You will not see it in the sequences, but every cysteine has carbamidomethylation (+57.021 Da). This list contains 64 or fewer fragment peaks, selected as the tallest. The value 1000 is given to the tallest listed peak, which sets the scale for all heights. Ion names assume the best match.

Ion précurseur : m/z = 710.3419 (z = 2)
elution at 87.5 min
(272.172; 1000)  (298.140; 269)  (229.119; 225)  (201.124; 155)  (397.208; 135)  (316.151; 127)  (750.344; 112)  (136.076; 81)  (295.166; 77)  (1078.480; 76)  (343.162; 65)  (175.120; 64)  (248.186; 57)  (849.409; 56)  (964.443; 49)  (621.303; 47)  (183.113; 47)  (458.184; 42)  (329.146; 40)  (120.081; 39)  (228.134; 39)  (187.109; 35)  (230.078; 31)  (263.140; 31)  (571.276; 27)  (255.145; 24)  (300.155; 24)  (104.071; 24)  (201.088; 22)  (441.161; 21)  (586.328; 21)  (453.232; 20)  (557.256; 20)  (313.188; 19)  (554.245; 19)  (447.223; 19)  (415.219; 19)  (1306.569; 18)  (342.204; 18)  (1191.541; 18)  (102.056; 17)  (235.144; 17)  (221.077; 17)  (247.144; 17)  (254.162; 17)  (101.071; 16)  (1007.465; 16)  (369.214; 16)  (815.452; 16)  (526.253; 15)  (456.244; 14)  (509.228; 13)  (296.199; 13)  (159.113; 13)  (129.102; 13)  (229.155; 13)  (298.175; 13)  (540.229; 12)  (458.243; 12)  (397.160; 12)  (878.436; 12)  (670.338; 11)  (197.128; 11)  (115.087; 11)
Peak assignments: 272.172 [y2]; 229.119 [b2]; 201.124 [a2]; 750.344 [y6]; 136.076 [immonium Y]; 1078.480 [y9]; 343.162 [internal DIN]; 175.120 [y1]; 849.409 [y7]; 964.443 [y8]; 621.303 [y5]; 329.146 [internal NDV]; 228.134 [internal IN]; 230.078 [internal ND]; 571.276 [b5]; 255.145 [y2-NH3]; 554.245 [b5-NH3]; 1306.569 [y11]; 342.204 [b3]; 1191.541 [y10]; 102.056 [immonium E]; 254.162 [y2-H2O]; 456.244 [b4]; 458.243 [y4]; 670.338 [b6]
Peptide: IDINDVEYADPR
Match probability: 0.99
Modifications: none; Calculated mass: 1418.6678 Da; Intensity explained: 63%; Bonds covered: 10 of 11; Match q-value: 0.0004; Measured neutral mass: 1418.669 Da

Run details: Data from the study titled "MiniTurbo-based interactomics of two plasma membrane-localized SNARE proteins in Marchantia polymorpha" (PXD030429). The sample is from Marchantia polymorpha. For digestion, trypsin was used. The instrument was Q Exactive, and the fragmentation method was HCD.